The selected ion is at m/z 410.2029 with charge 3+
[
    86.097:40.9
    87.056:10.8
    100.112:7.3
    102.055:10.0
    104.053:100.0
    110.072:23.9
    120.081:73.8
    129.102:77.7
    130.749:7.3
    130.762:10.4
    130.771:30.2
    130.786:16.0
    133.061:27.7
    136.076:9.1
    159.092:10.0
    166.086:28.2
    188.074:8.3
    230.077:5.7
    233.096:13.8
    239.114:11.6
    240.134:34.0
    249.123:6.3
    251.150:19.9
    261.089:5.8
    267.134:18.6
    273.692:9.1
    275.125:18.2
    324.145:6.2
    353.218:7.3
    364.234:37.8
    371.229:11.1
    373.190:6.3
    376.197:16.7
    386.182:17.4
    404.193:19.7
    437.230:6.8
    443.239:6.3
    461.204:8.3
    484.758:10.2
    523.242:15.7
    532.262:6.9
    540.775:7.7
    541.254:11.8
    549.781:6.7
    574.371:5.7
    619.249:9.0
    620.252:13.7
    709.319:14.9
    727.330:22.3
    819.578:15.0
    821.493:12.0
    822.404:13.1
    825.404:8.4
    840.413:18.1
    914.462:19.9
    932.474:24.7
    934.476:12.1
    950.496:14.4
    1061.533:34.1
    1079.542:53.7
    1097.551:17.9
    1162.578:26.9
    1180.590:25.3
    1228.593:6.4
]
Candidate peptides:
* MEKIWHHTF [0.99]
Modifications: none; Monoisotopic mass: 1227.5859 Da; Precursor mass error: +0.8 ppm; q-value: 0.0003; Measured neutral mass: 1227.587 Da; Order taken from the database: none
Peak identities:
- immonium M, 104.053
- immonium F, 120.081
- y8-H2O, 1079.542
- immonium L/I, 86.097
- y1, 166.086
- immonium H, 110.072
- y5, 727.330
- y3, 404.193
- y2, 267.134
- internal-HH, 275.125
- y6, 840.413
- y8, 1097.551
- y3-H2O, 386.182
- y4-H2O, 523.242
- y5-H2O, 709.319
- y7-H2O, 950.496
- a2, 233.096
- y6-H2O, 822.404
- y4, 541.254
- internal-HT, 239.114
- internal-EKI, 371.229
- y7(2+), 484.758
- immonium E, 102.055
- immonium W, 159.092
- b6, 825.404
- internal-WHH, 461.204
- internal-EKI-H2O, 353.218
- b8(2+), 532.262
- internal-IWH, 437.230
- precursor, 1228.593
- y2-H2O, 249.123
- internal-WH, 324.145
- b2, 261.089

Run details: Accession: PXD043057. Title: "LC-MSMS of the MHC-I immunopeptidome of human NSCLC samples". The sample is from Homo sapiens. The sample: material: lung tumor tissue; clinical group: non-small cell lung carcinoma; extract: MHC class I immunoprecipitation (W6/32), eluted peptides. These are peptides measured without any protease digest. The data come from orbitrap.